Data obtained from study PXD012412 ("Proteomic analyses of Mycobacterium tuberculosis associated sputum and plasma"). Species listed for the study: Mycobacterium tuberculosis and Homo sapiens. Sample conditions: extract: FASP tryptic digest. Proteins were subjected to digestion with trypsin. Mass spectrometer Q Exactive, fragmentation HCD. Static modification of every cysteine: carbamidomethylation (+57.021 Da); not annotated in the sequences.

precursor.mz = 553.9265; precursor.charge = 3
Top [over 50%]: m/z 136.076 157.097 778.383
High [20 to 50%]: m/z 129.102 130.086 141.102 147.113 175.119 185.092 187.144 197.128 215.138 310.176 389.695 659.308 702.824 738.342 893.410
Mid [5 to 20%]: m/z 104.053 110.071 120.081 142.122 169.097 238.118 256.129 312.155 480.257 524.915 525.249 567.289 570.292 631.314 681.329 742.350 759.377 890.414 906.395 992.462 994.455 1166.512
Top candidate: SPASPERDYSPYYK (high)
Modified residues: none; Monoisotopic mass: 1658.7577 Da; Error: +0.0 ppm; Explained intensity: 44%; Bond coverage: 7 of 13; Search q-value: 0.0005; Protein: Keratin, type I cytoskeletal 13 (KRT13, P13646); Protein's organism: Homo sapiens; Precursor neutral mass: 1658.758 Da; Peptide ends: one end was not made by the enzyme; Stretches of unproven order: P5-S10, P11-Y12
Fragment ions: 147.113 (y1), 310.176 (y2), 570.292 (y4), 659.308 (y10 2+), 702.824 (y11 2+), 738.342 (y12 2+), 524.915 (y13 3+), 185.092 (b2), 256.129 (b3), 129.102 (y1-H2O), 130.086 (y1-NH3), 238.118 (b3-H2O), 157.097 (a2), 136.076 (imm. Y), 525.249 (y13 3+ isotope)